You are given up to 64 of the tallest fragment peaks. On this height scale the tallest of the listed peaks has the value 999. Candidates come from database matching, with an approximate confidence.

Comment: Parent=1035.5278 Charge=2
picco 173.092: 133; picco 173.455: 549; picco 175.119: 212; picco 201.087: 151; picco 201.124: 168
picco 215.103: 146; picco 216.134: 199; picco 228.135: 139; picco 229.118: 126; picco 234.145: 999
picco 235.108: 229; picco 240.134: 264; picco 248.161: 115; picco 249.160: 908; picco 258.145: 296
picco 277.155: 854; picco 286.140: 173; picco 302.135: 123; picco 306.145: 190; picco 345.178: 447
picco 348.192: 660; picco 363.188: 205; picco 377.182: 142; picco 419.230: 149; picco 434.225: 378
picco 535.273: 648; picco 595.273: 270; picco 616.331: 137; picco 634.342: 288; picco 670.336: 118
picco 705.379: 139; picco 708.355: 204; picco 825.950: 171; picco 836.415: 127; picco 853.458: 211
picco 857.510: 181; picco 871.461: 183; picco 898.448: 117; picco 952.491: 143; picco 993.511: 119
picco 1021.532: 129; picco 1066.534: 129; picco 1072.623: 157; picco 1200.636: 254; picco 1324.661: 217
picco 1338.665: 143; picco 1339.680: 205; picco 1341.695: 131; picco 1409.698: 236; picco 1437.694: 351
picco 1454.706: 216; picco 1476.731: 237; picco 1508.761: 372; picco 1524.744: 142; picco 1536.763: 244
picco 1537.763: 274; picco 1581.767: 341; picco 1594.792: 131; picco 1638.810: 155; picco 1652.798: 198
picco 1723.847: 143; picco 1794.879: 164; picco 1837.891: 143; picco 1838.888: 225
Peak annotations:
* 258.145 = y2-H2O+
* 595.273 = y5+
* 616.331 = b5+
* 670.336 = y12++
* 708.355 = y6+
* 836.415 = y7+
* 1339.680 = y12+
* 1437.694 = y13-NH3+
* 1454.706 = y13+
* 1794.879 = b16+
Proposed peptide: KTEEKDGYVALQLGFDEK
Confidence: 0.90
PTMs: none
Chemical formula: C92H144N22O32
Calculated monoisotopic mass: 2069.0317 Da
Mass error: +4.5 ppm
Intensity explained: 13%
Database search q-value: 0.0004
Source protein: Large ribosomal subunit protein uL3 (rplC, Q8RIF5)
Residues: 37-54

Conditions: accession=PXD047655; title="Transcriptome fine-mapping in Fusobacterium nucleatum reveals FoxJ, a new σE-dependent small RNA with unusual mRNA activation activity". Sample: Fusobacterium nucleatum subsp. nucleatum ATCC 23726. The sample: strain: ATCC 23726; material: cells; genome: NZ_CP028109.1. Enzyme used for proteolysis: trypsin. For these measurements the instrument was Orbitrap Fusion and fragmentation was done by HCD.